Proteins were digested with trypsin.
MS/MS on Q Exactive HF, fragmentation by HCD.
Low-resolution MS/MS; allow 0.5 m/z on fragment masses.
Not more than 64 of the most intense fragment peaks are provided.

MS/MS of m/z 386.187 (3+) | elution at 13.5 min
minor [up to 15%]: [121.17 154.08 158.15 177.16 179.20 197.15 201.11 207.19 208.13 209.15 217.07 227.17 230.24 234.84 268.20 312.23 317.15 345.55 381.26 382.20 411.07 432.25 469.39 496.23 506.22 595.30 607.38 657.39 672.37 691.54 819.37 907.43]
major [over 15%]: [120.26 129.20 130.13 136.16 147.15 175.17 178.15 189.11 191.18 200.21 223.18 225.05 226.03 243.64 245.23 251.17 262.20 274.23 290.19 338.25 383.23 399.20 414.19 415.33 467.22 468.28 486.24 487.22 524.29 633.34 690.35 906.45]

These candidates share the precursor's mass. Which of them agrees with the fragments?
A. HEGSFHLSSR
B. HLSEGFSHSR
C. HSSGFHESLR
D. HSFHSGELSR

Best fit: B
Matched b and y ion counts: 3 for A, 16 for B, 4 for C and 4 for D.

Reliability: 0.99
Interpreted peaks: {"y1": 175.17, "y2": 262.20, "y3": 399.20, "y3++": 200.21, "y4": 486.24, "y4++": 243.64, "y5": 633.34, "y5++": 317.15, "y6": 690.35, "y7": 819.37, "y8": 906.45, "b2": 251.17, "b3": 338.25, "b4": 467.22, "b5": 524.29, "y1-NH3": 158.15, "y3-H2O": 381.26, "y3-NH3": 382.20, "y4-H2O": 468.28, "b5-H2O": 506.22, "a2": 223.18, "Imm-F": 120.26, "y4 iso1": 487.22, "y6 iso1": 691.54, "y8 iso1": 907.43}